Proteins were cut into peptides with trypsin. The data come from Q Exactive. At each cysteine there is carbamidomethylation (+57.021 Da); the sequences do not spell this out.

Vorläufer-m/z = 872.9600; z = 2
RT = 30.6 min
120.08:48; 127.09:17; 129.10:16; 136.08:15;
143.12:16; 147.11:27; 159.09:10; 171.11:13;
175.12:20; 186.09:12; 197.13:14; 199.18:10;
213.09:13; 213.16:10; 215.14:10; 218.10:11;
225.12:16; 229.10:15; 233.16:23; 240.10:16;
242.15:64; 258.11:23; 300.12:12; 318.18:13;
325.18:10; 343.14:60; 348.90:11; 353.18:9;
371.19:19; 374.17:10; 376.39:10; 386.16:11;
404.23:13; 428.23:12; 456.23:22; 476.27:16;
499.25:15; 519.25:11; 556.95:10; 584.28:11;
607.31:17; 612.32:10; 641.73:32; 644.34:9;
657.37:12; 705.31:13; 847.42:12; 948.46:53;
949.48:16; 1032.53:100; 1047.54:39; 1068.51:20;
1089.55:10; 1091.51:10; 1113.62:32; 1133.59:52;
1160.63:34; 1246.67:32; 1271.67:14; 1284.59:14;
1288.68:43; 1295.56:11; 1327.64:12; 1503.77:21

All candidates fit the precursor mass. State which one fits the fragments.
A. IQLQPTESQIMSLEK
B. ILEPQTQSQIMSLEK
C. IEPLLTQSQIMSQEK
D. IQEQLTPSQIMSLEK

Choice D, IQEQLTPSQIMSLEK. Ion matches (b and y): 5 for A, 3 for B, 1 for C and 11 for D.

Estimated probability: 0.99
Labelled peaks: 1032.53 -> y9; 242.15 -> b2; 1133.59 -> y10; 1246.67 -> y11; 147.11 -> y1; 1503.77 -> y13; 371.19 -> b3; 607.31 -> y5; 476.27 -> y4; 129.10 -> y1-H2O; 225.12 -> b2-NH3; 499.25 -> b4; 612.32 -> b5; 353.18 -> b3-H2O